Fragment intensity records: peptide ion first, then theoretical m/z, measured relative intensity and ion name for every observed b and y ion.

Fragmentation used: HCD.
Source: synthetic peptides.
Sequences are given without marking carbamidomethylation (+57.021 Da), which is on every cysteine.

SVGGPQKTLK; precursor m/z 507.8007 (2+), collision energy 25
147.113 -> 0.16 = y1; 187.108 -> 0.30 = b2; 244.129 -> 0.04 = b3; 260.197 -> 0.04 = y2;
301.151 -> 0.04 = b4; 357.729 -> 0.03 = y6^2+; 361.245 -> 0.04 = y3; 378.206 -> 0.02 = b8^2+;
386.240 -> 0.10 = y7^2+; 414.751 -> 1.00 = y8^2+; 464.285 -> 0.12 = y9^2+; 489.340 -> 0.02 = y4;
526.262 -> 0.01 = b6; 654.357 -> 0.02 = b7; 714.451 -> 0.11 = y6; 755.405 -> 0.06 = b8;
771.472 -> 0.07 = y7; 828.494 -> 0.81 = y8; 868.489 -> 0.16 = b9

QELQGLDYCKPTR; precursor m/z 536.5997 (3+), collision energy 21
258.108 -> 0.06 = b2; 371.193 -> 0.07 = b3; 373.219 -> 0.03 = y3; 412.708 -> 0.08 = y6^2+;
470.221 -> 0.20 = y7^2+; 526.763 -> 0.07 = y8^2+; 555.274 -> 1.00 = y9^2+; 556.273 -> 0.08 = b5;
619.303 -> 0.27 = y10^2+; 675.845 -> 0.27 = y11^2+; 740.367 -> 0.03 = y12^2+

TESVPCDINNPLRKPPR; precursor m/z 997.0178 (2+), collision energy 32
175.119 -> 0.07 = y1; 231.098 -> 0.19 = b2; 318.130 -> 0.26 = b3; 369.224 -> 0.35 = y3;
489.304 -> 0.06 = y8^2+; 497.319 -> 0.14 = y4; 602.867 -> 1.00 = y10^2+; 788.922 -> 0.35 = y13^2+;
863.557 -> 0.08 = y7; 881.973 -> 0.37 = y15^2+; 1496.716 -> 0.08 = b13; 1576.838 -> 0.08 = y13;
1624.811 -> 0.14 = b14

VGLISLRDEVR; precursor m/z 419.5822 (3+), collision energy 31
157.097 -> 0.04 = b2; 175.119 -> 0.09 = y1; 270.181 -> 0.02 = b3; 274.187 -> 0.15 = y2;
394.225 -> 0.01 = y6^2+; 403.230 -> 0.04 = y3; 437.741 -> 0.12 = y7^2+; 494.283 -> 0.22 = y8^2+;
518.257 -> 0.01 = y4; 550.825 -> 0.20 = y9^2+; 579.336 -> 1.00 = y10^2+; 983.552 -> 0.01 = b9

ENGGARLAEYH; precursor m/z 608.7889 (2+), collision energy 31
156.077 -> 1.00 = y1; 244.093 -> 0.04 = b2; 319.140 -> 0.37 = y2; 448.183 -> 0.04 = y3;
449.723 -> 0.01 = b9^2+; 487.246 -> 0.07 = y9^2+; 519.220 -> 0.02 = y4; 544.268 -> 0.11 = y10^2+;
585.274 -> 0.04 = b6; 632.304 -> 0.02 = y5; 698.358 -> 0.02 = b7; 769.395 -> 0.07 = b8;
788.405 -> 0.02 = y6; 898.438 -> 0.43 = b9; 916.464 -> 0.03 = y8; 973.485 -> 0.07 = y9;
1061.501 -> 0.36 = b10

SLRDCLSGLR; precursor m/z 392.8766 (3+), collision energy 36
175.119 -> 0.51 = y1; 201.123 -> 0.10 = b2; 288.203 -> 0.09 = y2; 345.224 -> 0.38 = y3;
357.224 -> 0.09 = b3; 432.257 -> 1.00 = y4; 472.251 -> 0.35 = b4; 488.753 -> 0.09 = y8^2+;
545.341 -> 0.06 = y5; 632.282 -> 0.36 = b5; 705.371 -> 0.01 = y6; 745.366 -> 0.01 = b6;
820.398 -> 0.01 = y7

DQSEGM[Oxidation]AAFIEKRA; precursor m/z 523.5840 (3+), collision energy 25
244.093 -> 0.30 = b2; 331.125 -> 0.03 = b3; 374.251 -> 0.02 = y3; 382.227 -> 0.02 = y6^2+;
417.745 -> 0.02 = y7^2+; 453.264 -> 0.04 = y8^2+; 503.294 -> 0.03 = y4; 526.781 -> 0.02 = y9^2+;
555.292 -> 0.22 = y10^2+; 616.378 -> 0.03 = y5; 619.814 -> 0.18 = y11^2+; 663.330 -> 1.00 = y12^2+;
763.446 -> 0.04 = y6; 834.483 -> 0.01 = y7; 905.520 -> 0.01 = y8

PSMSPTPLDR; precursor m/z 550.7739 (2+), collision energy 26
175.119 -> 0.11 = y1; 185.092 -> 0.37 = b2; 316.133 -> 0.14 = b3; 349.695 -> 0.08 = y6^2+;
393.211 -> 0.03 = y7^2+; 403.165 -> 0.32 = b4; 458.731 -> 0.02 = y8^2+; 500.217 -> 0.02 = b5;
500.283 -> 0.12 = y4; 601.330 -> 0.05 = y5; 698.383 -> 1.00 = y6; 785.415 -> 0.55 = y7;
916.456 -> 0.49 = y8; 926.429 -> 0.05 = b9; 1003.488 -> 0.45 = y9